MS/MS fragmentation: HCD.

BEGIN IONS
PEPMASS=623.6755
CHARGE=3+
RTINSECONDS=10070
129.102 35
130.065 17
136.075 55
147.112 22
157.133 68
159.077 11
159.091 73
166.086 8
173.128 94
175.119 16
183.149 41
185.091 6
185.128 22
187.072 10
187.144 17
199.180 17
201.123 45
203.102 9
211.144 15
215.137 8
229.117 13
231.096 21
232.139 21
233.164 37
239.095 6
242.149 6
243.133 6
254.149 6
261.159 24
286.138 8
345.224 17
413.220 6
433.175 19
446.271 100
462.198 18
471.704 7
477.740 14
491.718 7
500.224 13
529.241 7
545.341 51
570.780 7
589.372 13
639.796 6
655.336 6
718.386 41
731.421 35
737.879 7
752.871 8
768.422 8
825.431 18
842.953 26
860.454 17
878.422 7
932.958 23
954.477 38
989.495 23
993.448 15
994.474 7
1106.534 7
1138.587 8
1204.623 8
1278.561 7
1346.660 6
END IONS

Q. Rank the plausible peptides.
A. ALPLKEDLEEWVTIGR
How sure: very high

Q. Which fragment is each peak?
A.
157.133 a2
159.091 W immonium
175.119 y1
185.128 b2
232.139 y2
345.224 y3
446.271 y4
545.341 y5
731.421 y6
737.879 y12++
842.953 y14++
860.454 y7
989.495 y8
1138.587 b10
1346.660 y11

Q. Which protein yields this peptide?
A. Importin-4 (IPO4, Q8TEX9), residues 988 to 1003.

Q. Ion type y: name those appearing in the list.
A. y1, y2, y3, y4, y5, y6, y7, y8, y11, y12 and y14.

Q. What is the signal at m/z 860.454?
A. That's y7 at m/z 860.454, in other words the last 7 residues (EWVTIGR), charge 1+.